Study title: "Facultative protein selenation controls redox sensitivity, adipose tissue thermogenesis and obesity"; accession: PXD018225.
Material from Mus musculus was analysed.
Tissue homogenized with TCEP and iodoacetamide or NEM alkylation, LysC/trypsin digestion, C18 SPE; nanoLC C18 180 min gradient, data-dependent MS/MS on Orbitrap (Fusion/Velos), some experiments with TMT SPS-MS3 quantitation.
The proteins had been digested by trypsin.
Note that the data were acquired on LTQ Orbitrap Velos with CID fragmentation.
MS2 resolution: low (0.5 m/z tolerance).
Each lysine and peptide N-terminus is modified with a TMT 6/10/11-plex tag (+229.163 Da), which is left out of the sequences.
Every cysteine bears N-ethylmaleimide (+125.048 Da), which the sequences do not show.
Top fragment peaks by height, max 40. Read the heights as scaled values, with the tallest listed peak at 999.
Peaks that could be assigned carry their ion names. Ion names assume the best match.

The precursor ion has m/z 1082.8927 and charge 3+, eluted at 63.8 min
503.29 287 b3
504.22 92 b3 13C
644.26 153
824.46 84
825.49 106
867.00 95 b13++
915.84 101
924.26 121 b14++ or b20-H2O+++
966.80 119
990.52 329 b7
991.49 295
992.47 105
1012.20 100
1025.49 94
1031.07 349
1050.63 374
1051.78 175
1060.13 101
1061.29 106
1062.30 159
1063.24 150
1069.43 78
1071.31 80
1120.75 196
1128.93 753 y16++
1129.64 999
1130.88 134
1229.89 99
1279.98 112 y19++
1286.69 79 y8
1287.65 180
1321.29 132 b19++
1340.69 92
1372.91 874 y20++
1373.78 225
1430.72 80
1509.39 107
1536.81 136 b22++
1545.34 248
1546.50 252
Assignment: SADWVSDWSSRPEN[+0.9840]IPPKEFHFR
Chance of being right: 0.60
Precursor neutral mass: 3245.656 Da